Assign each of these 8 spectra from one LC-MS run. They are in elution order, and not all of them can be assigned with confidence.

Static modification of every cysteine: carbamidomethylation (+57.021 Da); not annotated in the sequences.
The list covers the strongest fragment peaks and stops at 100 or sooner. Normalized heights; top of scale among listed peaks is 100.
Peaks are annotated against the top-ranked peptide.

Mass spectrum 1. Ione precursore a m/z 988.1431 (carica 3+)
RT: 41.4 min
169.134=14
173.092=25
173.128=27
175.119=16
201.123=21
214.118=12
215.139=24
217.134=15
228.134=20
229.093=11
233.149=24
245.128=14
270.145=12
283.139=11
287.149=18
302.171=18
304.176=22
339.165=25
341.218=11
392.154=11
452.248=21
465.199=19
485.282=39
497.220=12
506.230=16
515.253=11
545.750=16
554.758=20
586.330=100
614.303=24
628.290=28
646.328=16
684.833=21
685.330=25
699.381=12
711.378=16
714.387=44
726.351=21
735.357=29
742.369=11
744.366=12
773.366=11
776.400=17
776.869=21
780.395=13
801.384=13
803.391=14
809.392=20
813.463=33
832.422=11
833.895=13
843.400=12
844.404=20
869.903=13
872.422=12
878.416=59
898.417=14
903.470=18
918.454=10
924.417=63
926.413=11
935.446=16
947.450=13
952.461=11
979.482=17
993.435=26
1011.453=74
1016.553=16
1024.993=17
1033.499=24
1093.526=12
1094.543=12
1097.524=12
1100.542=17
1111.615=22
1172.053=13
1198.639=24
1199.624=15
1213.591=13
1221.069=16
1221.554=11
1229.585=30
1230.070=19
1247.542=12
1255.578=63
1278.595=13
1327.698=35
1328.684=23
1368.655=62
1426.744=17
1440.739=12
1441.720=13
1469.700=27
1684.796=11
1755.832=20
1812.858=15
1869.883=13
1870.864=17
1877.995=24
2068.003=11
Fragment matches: 1011.453 -> b9 | 1255.578 -> b11 | 924.417 -> b8 | 1368.655 -> b12 | 878.416 -> b16^2 | 735.357 -> b13^2 | 628.290 -> b11^2 | 173.128 -> int. SL-CO | 1469.700 -> b13 | 993.435 -> b9-H2O | 685.330 -> b12^2 isotope | 233.149 -> y2 | 1033.499 -> b20^2 | 215.139 -> y2-H2O | 304.176 -> b2 | 201.123 -> int. SL | 684.833 -> b12^2 | 726.351 -> b13-H2O^2 | 776.869 -> b14-H2O^2 | 554.758 -> b10^2 | 1755.832 -> b16 | 809.392 -> b7 | 302.171 -> y3-H2O | 287.149 -> b2-NH3 | 1024.993 -> b20-NH3^2 | 979.482 -> y9-NH3 | 545.750 -> b10-H2O^2 | 646.328 -> b6 | 935.446 -> b18^2 | 506.230 -> b9^2 | 1812.858 -> b17 | 217.134 -> int. PF-CO | 245.128 -> int. PF | 898.417 -> b17-NH3^2 | 1278.595 -> b24^2 | 1869.883 -> b18 | 869.903 -> b16-NH3^2 | 833.895 -> b15-H2O^2 | 1172.053 -> b22^2 | 214.118 -> int. NV | 497.220 -> b9-H2O^2 | 1684.796 -> b15 | 392.154 -> int. YNN | 229.093 -> int. NN | 283.139 -> int. AGGP
Sequences that fit: {"FRPSSAYDSPFLTTNAGGPVYNNVSSLT": "99%"}
Mods: none
Monoisotopic mass: 2961.4145 Da
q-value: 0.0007
Peptide ends: one end was not made by the enzyme

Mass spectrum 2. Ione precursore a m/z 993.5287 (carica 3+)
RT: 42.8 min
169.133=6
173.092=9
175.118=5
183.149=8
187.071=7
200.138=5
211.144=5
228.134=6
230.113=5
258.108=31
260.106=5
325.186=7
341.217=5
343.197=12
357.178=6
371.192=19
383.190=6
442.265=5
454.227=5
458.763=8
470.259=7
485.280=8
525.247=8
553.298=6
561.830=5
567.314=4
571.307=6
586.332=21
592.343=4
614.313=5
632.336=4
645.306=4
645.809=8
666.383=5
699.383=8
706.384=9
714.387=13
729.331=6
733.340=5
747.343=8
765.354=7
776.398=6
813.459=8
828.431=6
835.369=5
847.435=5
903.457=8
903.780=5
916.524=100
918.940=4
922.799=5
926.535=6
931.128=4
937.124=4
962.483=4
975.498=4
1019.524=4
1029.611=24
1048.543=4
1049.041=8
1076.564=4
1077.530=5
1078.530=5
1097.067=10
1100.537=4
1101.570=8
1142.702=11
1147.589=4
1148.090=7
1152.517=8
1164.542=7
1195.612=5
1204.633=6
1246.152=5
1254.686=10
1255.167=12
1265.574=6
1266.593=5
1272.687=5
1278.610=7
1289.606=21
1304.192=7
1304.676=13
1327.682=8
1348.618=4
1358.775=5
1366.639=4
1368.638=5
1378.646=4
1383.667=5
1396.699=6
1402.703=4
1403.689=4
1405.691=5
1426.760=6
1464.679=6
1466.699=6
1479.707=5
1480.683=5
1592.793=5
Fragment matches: 916.524 -> y9 | 258.108 -> b3 | 1029.611 -> y10 | 371.192 -> b4 | 714.387 -> y14-H2O^2 | 343.197 -> a4 | 1142.702 -> y11 | 1097.067 -> y21^2 | 706.384 -> y7 | 1049.041 -> y20^2 isotope | 458.763 -> y9^2 | 1304.192 -> y25^2 | 325.186 -> int. PIN | 470.259 -> b5 | 187.071 -> b2 | 228.134 -> int. GGL | 1204.633 -> b12 | 571.307 -> b6 | 553.298 -> b6-H2O | 666.383 -> b7-H2O | 230.113 -> a3 | 1195.612 -> y23-NH3^2 | 1246.152 -> y24-NH3^2 | 442.265 -> a5 | 1358.775 -> y13 | 200.138 -> y2-H2O | 1048.543 -> y20^2 | 592.343 -> y6
Sequences that fit: {"ADAIVTLTPHQGQEASSELLPINFGGLAK picked at isotope +1": "95%"}
Mods: none
Monoisotopic mass: 2976.5557 Da
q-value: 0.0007
From protein: Pyruvate kinase (LOC107821513, A0A1S4CQA0)
Position in protein: 114-142

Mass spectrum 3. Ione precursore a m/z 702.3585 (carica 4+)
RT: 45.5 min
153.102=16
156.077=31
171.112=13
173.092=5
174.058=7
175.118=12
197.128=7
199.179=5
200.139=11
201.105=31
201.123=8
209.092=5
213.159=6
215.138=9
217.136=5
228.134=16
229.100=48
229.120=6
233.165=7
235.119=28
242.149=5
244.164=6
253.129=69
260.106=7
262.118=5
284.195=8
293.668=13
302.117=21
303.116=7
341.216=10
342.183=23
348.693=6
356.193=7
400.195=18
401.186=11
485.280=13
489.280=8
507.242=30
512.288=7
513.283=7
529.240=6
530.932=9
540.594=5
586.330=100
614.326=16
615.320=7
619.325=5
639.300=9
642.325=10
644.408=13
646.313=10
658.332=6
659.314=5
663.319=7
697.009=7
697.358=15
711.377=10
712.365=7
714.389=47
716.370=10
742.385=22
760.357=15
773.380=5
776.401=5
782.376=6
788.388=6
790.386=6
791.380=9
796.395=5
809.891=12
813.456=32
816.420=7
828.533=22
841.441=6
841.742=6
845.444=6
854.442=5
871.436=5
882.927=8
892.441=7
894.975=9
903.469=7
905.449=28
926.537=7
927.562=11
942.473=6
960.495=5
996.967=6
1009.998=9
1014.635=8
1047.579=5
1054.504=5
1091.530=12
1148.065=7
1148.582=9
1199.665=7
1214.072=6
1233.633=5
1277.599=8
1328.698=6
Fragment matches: 253.129 -> y2 | 156.077 -> y1 | 905.449 -> y8 | 235.119 -> y2-H2O | 342.183 -> int. IPM | 742.385 -> y7 | 400.195 -> y3 | 614.326 -> y5 | 153.102 -> b2-H2O | 171.112 -> b2 | 1091.530 -> y20^2 | 1009.998 -> y19^2 | 284.195 -> b3 | 512.288 -> b5 | 513.283 -> y4 | 1148.065 -> y21^2 | 782.376 -> y14^2 | 841.742 -> y23^3 | 942.473 -> b18-H2O^2
Sequences that fit: {"LGIPMIYGIDAVHGHNNVYGATIFPH": "99%"}
Mods: none
Monoisotopic mass: 2805.4061 Da
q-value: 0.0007
Peptide ends: one end was not made by the enzyme

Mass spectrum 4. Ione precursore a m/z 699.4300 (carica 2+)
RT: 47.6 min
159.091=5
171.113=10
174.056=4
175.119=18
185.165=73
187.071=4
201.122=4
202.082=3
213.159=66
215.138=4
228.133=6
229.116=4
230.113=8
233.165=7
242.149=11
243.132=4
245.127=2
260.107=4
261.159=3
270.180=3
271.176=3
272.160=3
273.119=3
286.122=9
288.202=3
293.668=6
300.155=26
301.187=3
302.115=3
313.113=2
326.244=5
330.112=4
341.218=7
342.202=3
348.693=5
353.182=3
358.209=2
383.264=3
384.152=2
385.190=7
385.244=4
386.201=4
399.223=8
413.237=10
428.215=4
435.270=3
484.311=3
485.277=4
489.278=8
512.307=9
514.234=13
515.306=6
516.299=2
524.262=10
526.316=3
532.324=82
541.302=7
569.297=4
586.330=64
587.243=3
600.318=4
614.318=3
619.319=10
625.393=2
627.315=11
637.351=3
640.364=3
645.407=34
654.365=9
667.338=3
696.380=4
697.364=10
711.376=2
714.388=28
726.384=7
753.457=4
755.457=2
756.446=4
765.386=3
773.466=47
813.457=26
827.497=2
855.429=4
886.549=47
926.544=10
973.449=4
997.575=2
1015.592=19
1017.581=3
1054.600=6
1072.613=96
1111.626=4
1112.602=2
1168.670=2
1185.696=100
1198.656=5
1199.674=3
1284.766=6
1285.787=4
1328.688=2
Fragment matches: 1185.696 -> y10 | 1072.613 -> y9 | 532.324 -> y4 | 185.165 -> a2 | 213.159 -> b2 | 773.466 -> y6 | 886.549 -> y7 | 645.407 -> y5 | 300.155 -> int. LGE | 1015.592 -> y8 | 175.119 -> y1 | 242.149 -> int. LQ | 413.237 -> int. LGEL | 171.113 -> int. LG | 512.307 -> b5 | 399.223 -> int. VLGE | 233.165 -> int. FI-CO | 1284.766 -> y11 | 1054.600 -> y9-H2O | 326.244 -> b3 | 756.446 -> y6-NH3 | 753.457 -> b7 | 187.071 -> int. GE | 243.132 -> int. EL | 428.215 -> int. GELQ | 215.138 -> int. EL-CO | 261.159 -> int. FI | 271.176 -> y2-NH3 | 288.202 -> y2 | 484.311 -> a5 | 270.180 -> int. VLG | 435.270 -> y3 | 383.264 -> b4 | 997.575 -> y8-H2O | 1168.670 -> y10-NH3 | 245.127 -> int. PF | 625.393 -> b6
Sequences that fit: {"IVLGELQLPFIR": "75%"}

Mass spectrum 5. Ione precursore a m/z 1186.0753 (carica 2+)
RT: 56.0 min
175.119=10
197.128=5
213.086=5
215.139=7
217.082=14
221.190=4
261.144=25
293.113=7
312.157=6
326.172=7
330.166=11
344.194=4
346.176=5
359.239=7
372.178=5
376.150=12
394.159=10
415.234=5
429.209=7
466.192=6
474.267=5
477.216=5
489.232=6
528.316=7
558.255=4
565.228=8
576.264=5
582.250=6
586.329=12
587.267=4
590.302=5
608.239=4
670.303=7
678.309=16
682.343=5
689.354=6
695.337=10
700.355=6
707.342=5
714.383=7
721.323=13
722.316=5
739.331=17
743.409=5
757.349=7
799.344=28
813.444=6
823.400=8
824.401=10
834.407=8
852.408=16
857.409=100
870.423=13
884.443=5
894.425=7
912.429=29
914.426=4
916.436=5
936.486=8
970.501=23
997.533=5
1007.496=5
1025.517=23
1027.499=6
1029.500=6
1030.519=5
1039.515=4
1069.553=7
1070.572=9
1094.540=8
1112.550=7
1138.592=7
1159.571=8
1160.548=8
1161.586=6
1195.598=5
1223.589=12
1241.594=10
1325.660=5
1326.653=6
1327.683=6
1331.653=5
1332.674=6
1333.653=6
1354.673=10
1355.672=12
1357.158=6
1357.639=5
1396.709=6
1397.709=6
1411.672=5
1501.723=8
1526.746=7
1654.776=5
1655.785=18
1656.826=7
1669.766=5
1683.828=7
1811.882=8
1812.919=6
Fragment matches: 261.144 -> y2 | 739.331 -> b6-H2O | 852.408 -> b7-H2O | 870.423 -> b7 | 376.150 -> b3-H2O | 394.159 -> b3 | 1501.723 -> y13 | 293.113 -> b2 | 757.349 -> b6 | 813.444 -> y7-H2O | 489.232 -> b4-H2O | 576.264 -> b5-H2O | 590.302 -> y5 | 477.216 -> y4 | 1411.672 -> b12 | 1195.598 -> b10 | 372.178 -> y3-H2O
Sequences that fit: {"YETLSYLPDLSEEQLLSEIE": "90%"}
Mods: none
Monoisotopic mass: 2370.1366 Da
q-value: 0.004
From protein: Ribulose bisphosphate carboxylase small subunit, chloroplastic (LOC107771723, Q84QE5)
Position in protein: 69-88
Peptide ends: one end was not made by the enzyme

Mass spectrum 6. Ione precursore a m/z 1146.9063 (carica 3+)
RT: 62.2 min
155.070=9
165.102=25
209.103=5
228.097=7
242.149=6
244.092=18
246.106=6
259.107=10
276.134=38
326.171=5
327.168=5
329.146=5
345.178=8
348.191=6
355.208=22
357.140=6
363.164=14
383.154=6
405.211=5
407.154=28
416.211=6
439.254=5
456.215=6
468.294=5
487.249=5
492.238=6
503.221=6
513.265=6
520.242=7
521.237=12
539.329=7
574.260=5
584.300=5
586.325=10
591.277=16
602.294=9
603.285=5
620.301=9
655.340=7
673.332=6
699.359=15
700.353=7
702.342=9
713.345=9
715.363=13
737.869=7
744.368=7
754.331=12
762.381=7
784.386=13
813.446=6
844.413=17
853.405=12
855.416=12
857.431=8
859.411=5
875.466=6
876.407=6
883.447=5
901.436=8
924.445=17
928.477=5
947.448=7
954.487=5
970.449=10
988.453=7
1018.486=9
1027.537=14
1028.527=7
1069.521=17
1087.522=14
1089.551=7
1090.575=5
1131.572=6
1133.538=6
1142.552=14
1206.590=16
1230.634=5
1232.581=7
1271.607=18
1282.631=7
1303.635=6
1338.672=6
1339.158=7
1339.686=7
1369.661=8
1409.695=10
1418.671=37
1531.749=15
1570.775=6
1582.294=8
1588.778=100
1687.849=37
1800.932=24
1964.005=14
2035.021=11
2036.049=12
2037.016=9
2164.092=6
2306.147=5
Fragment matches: 1588.778 -> y14 | 276.134 -> b2 | 1687.849 -> y15 | 1418.671 -> y12 | 1800.932 -> y16 | 355.208 -> y3 | 1271.607 -> y11 | 699.359 -> y6 | 1531.749 -> y13 | 1142.552 -> y10 | 1964.005 -> y17 | 363.164 -> b3 | 1027.537 -> y9 | 521.237 -> b5 | 2035.021 -> y18 | 1409.695 -> y26^2 | 259.107 -> b2-NH3 | 620.301 -> b6 | 602.294 -> b6-H2O | 345.178 -> int. SSAV | 539.329 -> y5 | 228.097 -> int. SSA-H2O | 744.368 -> b8-H2O | 762.381 -> b8 | 503.221 -> b5-H2O | 1570.775 -> y14-H2O | 1338.672 -> y24^2 | 348.191 -> int. AYL | 875.466 -> b9 | 246.106 -> int. SSA | 2164.092 -> y19 | 673.332 -> b7-H2O | 242.149 -> int. LQ | 468.294 -> y4 | 329.146 -> int. QEA | 209.103 -> int. HA | 2306.147 -> y21 | 603.285 -> b6-NH3
Sequences that fit: {"FQSSAVAALQEAAEAYLVGLFEDTNLCAIHAK picked at isotope +1": "80%", "FQSSAVAALQ[Deamidated]EAAEAYLVGLFEDTNLCAIHAK": "10%"}
Deamidation and a 13C precursor both add about 1 Da.

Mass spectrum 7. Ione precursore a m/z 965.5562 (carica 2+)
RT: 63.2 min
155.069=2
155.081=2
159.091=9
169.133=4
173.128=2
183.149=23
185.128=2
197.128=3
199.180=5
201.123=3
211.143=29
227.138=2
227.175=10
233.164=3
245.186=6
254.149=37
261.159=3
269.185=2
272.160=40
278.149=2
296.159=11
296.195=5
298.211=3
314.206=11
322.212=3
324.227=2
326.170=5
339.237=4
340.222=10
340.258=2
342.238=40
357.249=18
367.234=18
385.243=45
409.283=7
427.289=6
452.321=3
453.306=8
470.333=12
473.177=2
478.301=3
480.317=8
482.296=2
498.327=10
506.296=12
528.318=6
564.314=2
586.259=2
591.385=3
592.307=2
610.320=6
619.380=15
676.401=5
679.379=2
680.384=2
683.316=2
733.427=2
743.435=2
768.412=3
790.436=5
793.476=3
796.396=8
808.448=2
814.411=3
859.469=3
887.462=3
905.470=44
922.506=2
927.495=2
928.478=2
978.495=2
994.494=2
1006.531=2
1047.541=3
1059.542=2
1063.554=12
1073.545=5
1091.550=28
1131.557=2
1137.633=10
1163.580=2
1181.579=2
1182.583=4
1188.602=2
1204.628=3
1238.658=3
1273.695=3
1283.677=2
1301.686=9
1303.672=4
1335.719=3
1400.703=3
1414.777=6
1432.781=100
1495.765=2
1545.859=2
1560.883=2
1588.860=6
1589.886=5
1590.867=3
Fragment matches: 1432.781 -> y14 | 385.243 -> b4 | 272.160 -> b3 | 342.238 -> y3 | 254.149 -> b3-H2O | 211.143 -> int. LP | 183.149 -> int. LP-CO | 357.249 -> a4 | 367.234 -> b4-H2O | 619.380 -> int. PPTPIL | 470.333 -> a5 | 506.296 -> int. PPTPI | 296.159 -> int. PPT | 314.206 -> int. SLL | 227.175 -> y2-H2O | 498.327 -> b5 | 1137.633 -> y11 | 159.091 -> immonium W | 796.396 -> y8-H2O | 480.317 -> b5-H2O | 1588.860 -> b16 | 245.186 -> y2 | 528.318 -> y4 | 427.289 -> int. SLLL | 1414.777 -> y14-H2O | 296.195 -> int. SLL-H2O | 201.123 -> int. SL | 1238.658 -> y12 | 814.411 -> y8 | 793.476 -> b8 | 1335.719 -> y13 | 324.227 -> y3-H2O | 1545.859 -> y15 | 927.495 -> y9 | 173.128 -> int. SL-CO | 278.149 -> int. PPT-H2O | 1560.883 -> a16 | 340.258 -> int. LLL
Sequences that fit: {"ASLLLPPTPILGGGDWPLL": "99%"}
Mods: none
Monoisotopic mass: 1929.0975 Da
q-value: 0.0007
Peptide ends: one end was not made by the enzyme

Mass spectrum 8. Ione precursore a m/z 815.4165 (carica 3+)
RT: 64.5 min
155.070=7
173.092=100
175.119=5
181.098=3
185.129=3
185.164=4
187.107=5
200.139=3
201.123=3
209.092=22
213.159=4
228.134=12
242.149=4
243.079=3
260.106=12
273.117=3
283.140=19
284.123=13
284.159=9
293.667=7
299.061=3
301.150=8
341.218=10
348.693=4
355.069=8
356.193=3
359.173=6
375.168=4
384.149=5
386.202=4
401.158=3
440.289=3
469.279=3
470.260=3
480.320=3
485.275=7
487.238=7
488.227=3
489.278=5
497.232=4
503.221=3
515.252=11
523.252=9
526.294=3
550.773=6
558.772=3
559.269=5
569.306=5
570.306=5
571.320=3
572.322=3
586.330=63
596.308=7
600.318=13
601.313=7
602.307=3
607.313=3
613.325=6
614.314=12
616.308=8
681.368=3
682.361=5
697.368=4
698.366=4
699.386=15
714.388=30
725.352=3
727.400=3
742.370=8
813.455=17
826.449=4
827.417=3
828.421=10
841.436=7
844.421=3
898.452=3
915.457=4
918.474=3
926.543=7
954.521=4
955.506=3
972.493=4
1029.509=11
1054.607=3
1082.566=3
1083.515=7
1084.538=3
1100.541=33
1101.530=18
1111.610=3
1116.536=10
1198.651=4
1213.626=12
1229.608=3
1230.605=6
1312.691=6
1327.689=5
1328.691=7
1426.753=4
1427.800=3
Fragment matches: none
Sequences that fit: unidentified

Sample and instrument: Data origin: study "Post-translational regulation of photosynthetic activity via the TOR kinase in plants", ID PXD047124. This one is from Nicotiana benthamiana. The sample: material: leaf; treatment: AZD-8055 (TOR inhibitor); dose: 10 µM. enzyme=trypsin. Setup: Q Exactive, HCD.